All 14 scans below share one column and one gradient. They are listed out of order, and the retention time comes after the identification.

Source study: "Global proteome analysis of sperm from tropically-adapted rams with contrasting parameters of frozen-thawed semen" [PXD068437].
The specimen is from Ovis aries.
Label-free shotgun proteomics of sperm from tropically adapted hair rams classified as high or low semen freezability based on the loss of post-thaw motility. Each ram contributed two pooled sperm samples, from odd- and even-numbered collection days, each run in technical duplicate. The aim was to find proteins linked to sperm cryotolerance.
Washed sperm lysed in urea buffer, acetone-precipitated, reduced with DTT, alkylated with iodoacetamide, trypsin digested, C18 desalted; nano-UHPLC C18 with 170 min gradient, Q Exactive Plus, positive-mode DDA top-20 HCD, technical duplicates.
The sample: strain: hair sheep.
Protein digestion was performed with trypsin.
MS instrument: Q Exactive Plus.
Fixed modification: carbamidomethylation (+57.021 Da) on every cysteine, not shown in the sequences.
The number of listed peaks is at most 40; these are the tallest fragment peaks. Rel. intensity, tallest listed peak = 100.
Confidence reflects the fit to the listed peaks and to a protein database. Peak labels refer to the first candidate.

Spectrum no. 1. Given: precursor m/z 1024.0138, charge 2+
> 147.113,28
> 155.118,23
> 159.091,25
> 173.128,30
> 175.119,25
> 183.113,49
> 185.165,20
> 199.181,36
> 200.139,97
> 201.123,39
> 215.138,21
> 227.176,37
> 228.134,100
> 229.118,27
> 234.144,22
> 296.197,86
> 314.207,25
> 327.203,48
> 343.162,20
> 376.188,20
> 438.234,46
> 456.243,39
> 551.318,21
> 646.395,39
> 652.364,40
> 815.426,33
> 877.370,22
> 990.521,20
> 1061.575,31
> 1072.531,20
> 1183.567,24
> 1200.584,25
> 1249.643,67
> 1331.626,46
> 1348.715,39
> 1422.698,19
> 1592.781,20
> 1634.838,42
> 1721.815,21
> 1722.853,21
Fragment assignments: 147.113: y1, 200.139: a2, 215.138: internal TL, 228.134: b2, 229.118: internal VE, 234.144: y2, 327.203: b3, 376.188: internal VEF, 438.234: y4, 456.243: b4, 551.318: y5, 652.364: y6, 815.426: y7, 1072.531: y9, 1183.567: y10-NH3, 1200.584: y10, 1331.626: y11, 1592.781: b13-NH3
Shortlist:
1) NLVEFLMQEQYTLGFSK (firm, 99%)
Another precursor seems to contribute: VTIVGTGAVGMACAICILLK, 2+, precursor 1024.06. Ions: 201.123: b2, 314.207: b3, 646.395: y5, 1249.643: y11, 1348.715: y12, 1634.838: y16
tR = 117.6 min

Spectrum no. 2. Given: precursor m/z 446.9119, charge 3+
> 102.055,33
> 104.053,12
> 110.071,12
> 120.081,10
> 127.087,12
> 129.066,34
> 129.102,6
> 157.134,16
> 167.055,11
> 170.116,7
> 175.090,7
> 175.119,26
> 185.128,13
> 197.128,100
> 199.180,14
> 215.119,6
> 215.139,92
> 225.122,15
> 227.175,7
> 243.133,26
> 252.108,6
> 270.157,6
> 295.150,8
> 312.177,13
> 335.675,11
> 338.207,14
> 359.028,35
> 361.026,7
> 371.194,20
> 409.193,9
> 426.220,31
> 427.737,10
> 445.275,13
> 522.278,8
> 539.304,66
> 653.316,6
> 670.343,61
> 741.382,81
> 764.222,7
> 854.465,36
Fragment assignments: 102.055: a1, 104.053: M immonium, 110.071: H immonium, 157.134: internal LA-CO, 175.119: y1, 185.128: internal LA, 199.180: internal IL-CO, 215.139: a2, 225.122: b2-H2O, 227.175: internal IL, 243.133: b2, 252.108: internal NH, 270.157: y4(2+), 295.150: y2-NH3, 312.177: y2, 335.675: y5(2+), 371.194: y6(2+), 409.193: y3-NH3, 426.220: y3, 427.737: y7(2+), 522.278: y4-NH3, 539.304: y4, 653.316: y5-NH3, 670.343: y5, 741.382: y6, 854.465: y7
Shortlist:
1) EIEILAMLNHR (firm, 99%)
tR = 75.2 min

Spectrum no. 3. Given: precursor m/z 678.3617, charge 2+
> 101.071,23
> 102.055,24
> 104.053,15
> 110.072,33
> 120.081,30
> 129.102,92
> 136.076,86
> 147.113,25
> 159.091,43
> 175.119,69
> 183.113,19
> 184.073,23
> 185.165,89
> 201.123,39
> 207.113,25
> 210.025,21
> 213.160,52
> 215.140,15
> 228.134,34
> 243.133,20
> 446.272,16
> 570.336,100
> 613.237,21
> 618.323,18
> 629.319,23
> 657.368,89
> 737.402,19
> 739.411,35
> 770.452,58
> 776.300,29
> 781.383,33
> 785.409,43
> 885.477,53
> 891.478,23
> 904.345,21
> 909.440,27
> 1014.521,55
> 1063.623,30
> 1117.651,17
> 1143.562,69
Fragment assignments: 101.071: Q immonium, 102.055: E immonium, 175.119: y1, 183.113: internal LS-H2O, 185.165: a2, 201.123: internal LS, 213.160: b2, 215.140: internal LE-CO, 228.134: internal VQ, 243.133: internal LE, 570.336: y5, 657.368: y6, 770.452: y7, 885.477: y8, 1014.521: y9, 1143.562: y10
Shortlist:
1) VLEEDLSPAVQR (firm, 99%)
tR = 34.5 min

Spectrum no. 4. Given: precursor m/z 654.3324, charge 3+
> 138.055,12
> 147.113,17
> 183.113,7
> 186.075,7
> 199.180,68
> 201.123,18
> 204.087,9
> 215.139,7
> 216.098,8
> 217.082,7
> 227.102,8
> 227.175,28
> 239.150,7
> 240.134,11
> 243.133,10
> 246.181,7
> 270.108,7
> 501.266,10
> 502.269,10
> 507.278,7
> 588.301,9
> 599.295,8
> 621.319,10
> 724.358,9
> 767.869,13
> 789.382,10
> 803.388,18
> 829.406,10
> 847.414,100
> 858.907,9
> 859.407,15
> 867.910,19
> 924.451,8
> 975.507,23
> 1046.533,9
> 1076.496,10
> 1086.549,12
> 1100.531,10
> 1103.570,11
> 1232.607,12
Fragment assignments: 147.113: y1, 199.180: a2, 215.139: internal LE-CO, 216.098: internal SQ, 227.102: internal PE, 227.175: b2, 243.133: internal LE, 246.181: y2, 507.278: y5, 621.319: y6, 724.358: y13(2+), 767.869: y14(2+), 803.388: y15(2+), 829.406: y8-H2O, 847.414: y8, 858.907: y16-H2O(2+), 859.407: y16-H2O(2+) iso1, 867.910: y16(2+), 924.451: y17(2+), 975.507: y9, 1086.549: y10-NH3, 1103.570: y10, 1232.607: y11
Shortlist:
1) ILEASSQEQKPENSSSVK (firm, 99%)
tR = 28.6 min

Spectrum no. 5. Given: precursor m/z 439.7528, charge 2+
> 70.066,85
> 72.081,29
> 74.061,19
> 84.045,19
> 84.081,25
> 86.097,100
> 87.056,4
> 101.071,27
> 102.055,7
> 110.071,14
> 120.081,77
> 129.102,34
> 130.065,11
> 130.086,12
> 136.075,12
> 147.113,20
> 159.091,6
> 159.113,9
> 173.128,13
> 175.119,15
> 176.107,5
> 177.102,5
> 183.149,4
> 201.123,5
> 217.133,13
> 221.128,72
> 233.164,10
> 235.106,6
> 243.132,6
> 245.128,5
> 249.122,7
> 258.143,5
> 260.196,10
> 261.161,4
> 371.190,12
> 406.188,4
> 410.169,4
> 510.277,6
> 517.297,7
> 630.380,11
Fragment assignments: 74.061: a1, 84.045: E-H2O immonium, 84.081: K-NH3 immonium, 86.097: L/I immonium, 101.071: Q immonium, 102.055: E immonium, 120.081: F immonium, 129.102: y1-H2O, 130.086: y1-NH3, 147.113: y1, 221.128: a2, 233.164: internal FL-CO, 243.132: internal LE, 249.122: b2, 260.196: y2, 261.161: internal FL, 371.190: internal LEQ, 517.297: y4, 630.380: y5
Shortlist:
1) TFLEQIK (firm, 98%)
tR = 37.1 min

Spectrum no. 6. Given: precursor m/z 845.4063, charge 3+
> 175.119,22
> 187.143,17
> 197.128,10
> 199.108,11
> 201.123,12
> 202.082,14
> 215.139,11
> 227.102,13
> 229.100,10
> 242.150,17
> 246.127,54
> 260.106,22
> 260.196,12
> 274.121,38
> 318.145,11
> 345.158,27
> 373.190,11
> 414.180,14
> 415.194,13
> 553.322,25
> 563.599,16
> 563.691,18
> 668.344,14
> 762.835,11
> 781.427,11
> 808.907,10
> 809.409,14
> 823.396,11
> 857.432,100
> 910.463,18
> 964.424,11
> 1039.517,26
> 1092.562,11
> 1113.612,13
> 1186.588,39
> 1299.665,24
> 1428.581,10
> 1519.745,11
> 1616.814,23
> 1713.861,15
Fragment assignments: 175.119: y1, 199.108: internal PE-CO, 227.102: internal PE, 242.150: internal ALG, 246.127: a2, 274.121: b2, 318.145: internal PGY, 345.158: b3, 414.180: b4-H2O, 415.194: internal PPGY, 553.322: y5, 668.344: y6, 781.427: y7, 808.907: y14(2+), 809.409: y14(2+) iso1, 857.432: y15(2+), 910.463: y8, 1039.517: y9, 1186.588: y10, 1299.665: y11, 1519.745: y13, 1616.814: y14, 1713.861: y15
Shortlist:
1) CLASYPEPPGYIFEEIDALGHR (firm, 99%)
tR = 99.3 min

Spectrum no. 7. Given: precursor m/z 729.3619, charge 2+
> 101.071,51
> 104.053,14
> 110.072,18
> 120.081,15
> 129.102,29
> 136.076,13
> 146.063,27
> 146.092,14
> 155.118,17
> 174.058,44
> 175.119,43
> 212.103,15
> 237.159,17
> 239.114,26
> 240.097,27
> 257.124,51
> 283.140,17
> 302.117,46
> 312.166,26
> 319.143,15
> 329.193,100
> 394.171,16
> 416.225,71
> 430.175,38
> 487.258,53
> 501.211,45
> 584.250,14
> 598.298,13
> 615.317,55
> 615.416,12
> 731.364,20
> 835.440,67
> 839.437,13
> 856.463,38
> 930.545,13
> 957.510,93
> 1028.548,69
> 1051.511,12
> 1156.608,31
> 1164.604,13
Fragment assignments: 101.071: Q immonium, 104.053: M immonium, 146.063: a1, 174.058: b1, 175.119: y1, 257.124: internal QQ, 302.117: b2, 312.166: y3-NH3, 329.193: y3, 416.225: y4, 430.175: b3, 487.258: y5, 501.211: b4, 584.250: b5-H2O, 598.298: y6-NH3, 615.317: y6, 839.437: y8-NH3, 856.463: y8, 957.510: y9, 1028.548: y10, 1156.608: y11
Shortlist:
1) [Acetyl]-MQQATQLQASPGR (firm, 99%)
tR = 36.0 min

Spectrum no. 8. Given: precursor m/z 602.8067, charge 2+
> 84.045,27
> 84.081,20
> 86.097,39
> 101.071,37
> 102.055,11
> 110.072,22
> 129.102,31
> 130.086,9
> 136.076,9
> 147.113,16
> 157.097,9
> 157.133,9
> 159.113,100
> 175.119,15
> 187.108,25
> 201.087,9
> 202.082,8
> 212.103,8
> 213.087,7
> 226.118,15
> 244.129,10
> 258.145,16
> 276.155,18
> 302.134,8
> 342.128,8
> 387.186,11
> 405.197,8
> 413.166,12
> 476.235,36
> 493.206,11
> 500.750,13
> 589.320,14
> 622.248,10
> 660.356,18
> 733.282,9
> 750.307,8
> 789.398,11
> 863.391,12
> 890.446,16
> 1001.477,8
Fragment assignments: 84.045: E-H2O immonium, 84.081: K-NH3 immonium, 86.097: L/I immonium, 101.071: Q immonium, 102.055: E immonium, 129.102: y1-H2O, 130.086: y1-NH3, 147.113: y1, 159.113: a2, 187.108: b2, 201.087: internal EA, 258.145: y2-H2O, 276.155: y2, 302.134: internal TEA, 387.186: y3-H2O, 405.197: y3, 476.235: y4, 500.750: y9-H2O(2+), 589.320: y5, 660.356: y6, 789.398: y7, 890.446: y8, 1001.477: y9-NH3
Shortlist:
1) SVQTEAIAEEK (firm, 99%)
tR = 29.7 min

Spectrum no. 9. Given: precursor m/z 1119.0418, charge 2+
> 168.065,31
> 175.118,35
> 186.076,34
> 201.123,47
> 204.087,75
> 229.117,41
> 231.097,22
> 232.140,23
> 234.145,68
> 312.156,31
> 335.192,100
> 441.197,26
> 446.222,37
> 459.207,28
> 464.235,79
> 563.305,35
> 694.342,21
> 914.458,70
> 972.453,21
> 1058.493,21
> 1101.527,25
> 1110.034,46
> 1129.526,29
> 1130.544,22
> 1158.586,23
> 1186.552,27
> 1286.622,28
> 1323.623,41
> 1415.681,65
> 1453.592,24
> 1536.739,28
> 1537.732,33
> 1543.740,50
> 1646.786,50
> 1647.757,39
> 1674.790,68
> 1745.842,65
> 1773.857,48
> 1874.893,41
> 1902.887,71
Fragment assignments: 201.123: a2, 229.117: b2, 231.097: internal TE, 234.145: y2, 312.156: b3-H2O, 335.192: y3, 441.197: b4-H2O, 446.222: y4-H2O, 459.207: b4, 464.235: y4, 563.305: y5, 694.342: y6, 914.458: b8, 1110.034: parent-H2O(2+), 1158.586: b10, 1286.622: b12, 1323.623: y12, 1415.681: b13, 1536.739: y14, 1537.732: y14 iso1, 1543.740: b14, 1646.786: a15, 1674.790: b15, 1745.842: a16, 1773.857: b16, 1874.893: a17, 1902.887: b17
Shortlist:
1) EVTELEGRPFGAEQMVETSK (firm, 98%)
tR = 46.2 min

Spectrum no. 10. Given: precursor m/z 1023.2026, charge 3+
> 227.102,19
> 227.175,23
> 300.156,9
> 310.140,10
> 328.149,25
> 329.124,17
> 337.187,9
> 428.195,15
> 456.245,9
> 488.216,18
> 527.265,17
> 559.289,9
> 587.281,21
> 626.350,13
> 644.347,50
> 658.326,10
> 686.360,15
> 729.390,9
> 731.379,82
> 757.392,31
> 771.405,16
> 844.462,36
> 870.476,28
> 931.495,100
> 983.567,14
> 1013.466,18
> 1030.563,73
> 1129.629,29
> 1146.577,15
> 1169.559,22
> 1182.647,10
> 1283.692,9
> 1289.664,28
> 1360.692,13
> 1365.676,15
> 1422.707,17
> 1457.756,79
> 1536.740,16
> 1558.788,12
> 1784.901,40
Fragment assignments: 227.102: internal PE, 227.175: internal LL, 300.156: internal VEA, 310.140: internal TPE-H2O, 328.149: internal TPE, 428.195: internal PACV, 488.216: b5, 527.265: internal PACVV, 559.289: a6, 587.281: b6, 644.347: y6, 686.360: b7, 729.390: y14(2+), 731.379: y7, 757.392: b8, 844.462: y8, 870.476: b9, 931.495: y9, 983.567: b10, 1030.563: y10, 1129.629: y11, 1182.647: b12, 1283.692: b13, 1289.664: y12, 1360.692: y13, 1457.756: y14, 1558.788: y15, 1784.901: y17
Shortlist:
1) MGVEAVVALLQATPETPACVVSLSGNQAVR (firm, 99%)
tR = 112.3 min

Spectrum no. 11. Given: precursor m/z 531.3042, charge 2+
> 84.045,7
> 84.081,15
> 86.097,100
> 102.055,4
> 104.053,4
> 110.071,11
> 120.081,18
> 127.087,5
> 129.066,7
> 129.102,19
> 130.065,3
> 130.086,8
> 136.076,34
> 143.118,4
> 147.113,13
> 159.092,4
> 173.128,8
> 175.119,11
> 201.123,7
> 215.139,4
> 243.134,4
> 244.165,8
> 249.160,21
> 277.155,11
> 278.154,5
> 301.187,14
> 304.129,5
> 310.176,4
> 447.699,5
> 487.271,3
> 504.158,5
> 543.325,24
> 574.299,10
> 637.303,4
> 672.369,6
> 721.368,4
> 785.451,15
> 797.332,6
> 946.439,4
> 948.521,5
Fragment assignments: 84.045: E-H2O immonium, 86.097: L/I immonium, 102.055: E immonium, 136.076: Y immonium, 173.128: internal LS-CO, 175.119: y1, 201.123: internal LS, 215.139: internal LE-CO, 243.134: internal LE, 249.160: a2, 277.155: b2, 543.325: y5, 672.369: y6, 785.451: y7, 948.521: y8
Shortlist:
1) IYLEPLSAR (firm, 99%)
tR = 40.8 min

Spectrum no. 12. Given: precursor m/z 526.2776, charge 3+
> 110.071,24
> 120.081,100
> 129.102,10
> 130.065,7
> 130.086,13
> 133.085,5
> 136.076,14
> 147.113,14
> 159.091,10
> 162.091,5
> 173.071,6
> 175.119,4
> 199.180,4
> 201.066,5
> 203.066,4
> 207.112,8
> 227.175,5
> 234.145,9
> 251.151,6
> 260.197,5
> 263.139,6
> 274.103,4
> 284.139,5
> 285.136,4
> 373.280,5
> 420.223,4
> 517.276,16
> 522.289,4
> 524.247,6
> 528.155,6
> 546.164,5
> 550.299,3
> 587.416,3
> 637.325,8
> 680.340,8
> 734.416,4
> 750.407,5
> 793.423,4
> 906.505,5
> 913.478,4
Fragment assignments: 110.071: H immonium, 120.081: F immonium, 129.102: y1-H2O, 130.086: y1-NH3, 136.076: Y immonium, 147.113: y1, 159.091: W immonium, 199.180: internal LI-CO, 203.066: internal SD, 207.112: a2, 227.175: internal LI, 234.145: y2, 251.151: internal IH, 274.103: internal SDA, 284.139: internal PW, 420.223: y3, 517.276: y4, 522.289: y8(2+), 680.340: y5, 793.423: y6, 906.505: y7
Shortlist:
1) FSDAIHLIYPWSK (firm, 99%)
tR = 72.2 min

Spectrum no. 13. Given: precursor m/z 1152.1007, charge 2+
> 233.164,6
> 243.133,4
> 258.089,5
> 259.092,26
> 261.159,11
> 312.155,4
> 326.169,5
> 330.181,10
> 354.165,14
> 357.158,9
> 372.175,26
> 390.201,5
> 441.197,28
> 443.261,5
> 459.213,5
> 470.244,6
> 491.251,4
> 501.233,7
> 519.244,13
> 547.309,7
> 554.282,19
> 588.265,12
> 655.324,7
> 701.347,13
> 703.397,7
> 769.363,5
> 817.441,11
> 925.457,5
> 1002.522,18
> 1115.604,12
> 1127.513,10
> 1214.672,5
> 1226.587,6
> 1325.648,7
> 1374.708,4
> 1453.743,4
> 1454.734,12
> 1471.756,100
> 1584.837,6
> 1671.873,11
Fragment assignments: 233.164: internal IF-CO, 243.133: internal EI, 258.089: internal PC, 259.092: b2, 261.159: internal IF, 354.165: b3-H2O, 357.158: internal PCV, 372.175: b3, 390.201: internal EIF, 470.244: internal IPCV, 491.251: a4, 501.233: b4-H2O, 519.244: b4, 547.309: y5, 655.324: internal PCVLGQ, 701.347: b6-H2O, 703.397: y7, 817.441: y8, 1002.522: y10, 1115.604: y11, 1214.672: y12, 1374.708: y13, 1453.743: y14-H2O, 1454.734: y14-NH3, 1471.756: y14, 1584.837: y15, 1671.873: y16
Shortlist:
1) EEIFLSIPCVLGQNGVSDVVK (firm, 99%)
tR = 97.6 min

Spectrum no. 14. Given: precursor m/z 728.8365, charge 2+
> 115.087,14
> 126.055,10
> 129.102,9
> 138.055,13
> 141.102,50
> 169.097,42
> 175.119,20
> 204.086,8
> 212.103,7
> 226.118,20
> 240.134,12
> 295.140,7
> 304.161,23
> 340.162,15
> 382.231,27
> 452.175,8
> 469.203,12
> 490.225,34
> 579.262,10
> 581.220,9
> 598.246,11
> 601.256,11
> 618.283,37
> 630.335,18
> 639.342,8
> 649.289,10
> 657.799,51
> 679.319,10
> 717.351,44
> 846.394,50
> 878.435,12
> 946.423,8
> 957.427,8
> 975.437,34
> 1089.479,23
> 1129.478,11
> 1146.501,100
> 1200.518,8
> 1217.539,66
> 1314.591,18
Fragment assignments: 115.087: a2, 141.102: internal AP-CO, 169.097: internal AP, 175.119: y1, 226.118: internal PAG, 240.134: b3, 304.161: y2, 340.162: internal PAGN, 469.203: internal PAGNE, 490.225: y4, 598.246: internal PAGNEE, 601.256: y5-NH3, 618.283: y5, 649.289: y12-NH3(2+), 657.799: y12(2+), 717.351: y6, 846.394: y7, 957.427: y8-H2O, 975.437: y8, 1089.479: y9, 1129.478: y10-NH3, 1146.501: y10, 1200.518: y11-NH3, 1217.539: y11, 1314.591: y12
Shortlist:
1) AAPAGNEEVQGEER (firm, 99%)
tR = 28.5 min